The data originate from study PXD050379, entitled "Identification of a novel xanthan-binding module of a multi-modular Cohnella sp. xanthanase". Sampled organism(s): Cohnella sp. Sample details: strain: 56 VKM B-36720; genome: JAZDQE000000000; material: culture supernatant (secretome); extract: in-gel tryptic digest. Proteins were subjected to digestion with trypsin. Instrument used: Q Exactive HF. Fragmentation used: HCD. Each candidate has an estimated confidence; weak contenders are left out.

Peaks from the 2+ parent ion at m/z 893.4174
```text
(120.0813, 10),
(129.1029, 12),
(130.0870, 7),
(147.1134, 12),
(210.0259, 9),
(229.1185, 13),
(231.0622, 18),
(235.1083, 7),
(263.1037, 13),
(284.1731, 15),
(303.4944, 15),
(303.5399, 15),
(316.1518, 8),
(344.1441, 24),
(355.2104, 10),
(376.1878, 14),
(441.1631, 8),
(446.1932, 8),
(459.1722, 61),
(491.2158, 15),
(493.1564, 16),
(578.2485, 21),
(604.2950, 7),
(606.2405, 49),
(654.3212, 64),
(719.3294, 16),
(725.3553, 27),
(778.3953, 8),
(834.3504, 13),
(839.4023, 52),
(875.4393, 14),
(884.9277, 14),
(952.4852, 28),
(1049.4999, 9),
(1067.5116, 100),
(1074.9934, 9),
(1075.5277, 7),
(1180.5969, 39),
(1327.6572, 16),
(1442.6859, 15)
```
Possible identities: {"DDIDFIDINAPSDAHK": 0.99}
Mods: none; Theoretical neutral mass: 1784.8217 Da; Cleavages seen: 12 of 15; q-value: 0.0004; Source protein: Gfo/Idh/MocA family oxidoreductase (KB449_19400, A0ABT6TK90)
Peak assignments:
mz,ion
1067.5116,y_10
654.3212,y_6
459.1722,b_4
839.4023,y_8
606.2405,b_5
1180.5969,y_11
952.4852,y_9
725.3553,y_7
344.1441,b_3
578.2485,a_5
231.0622,b_2
1327.6572,y_12
719.3294,b_6
491.2158,int. DIDF
284.1731,y_2
1442.6859,y_13
376.1878,int. IDF
263.1037,int. DF
834.3504,b_7
229.1185,int. DI
147.1134,y_1
129.1029,y_1-H2O
355.2104,y_3
120.0813,Imm-F
1049.4999,y_10-H2O
441.1631,b_4-H2O
778.3953,y_14²⁺
316.1518,a_3
130.0870,y_1-NH3
235.1083,int. DF-CO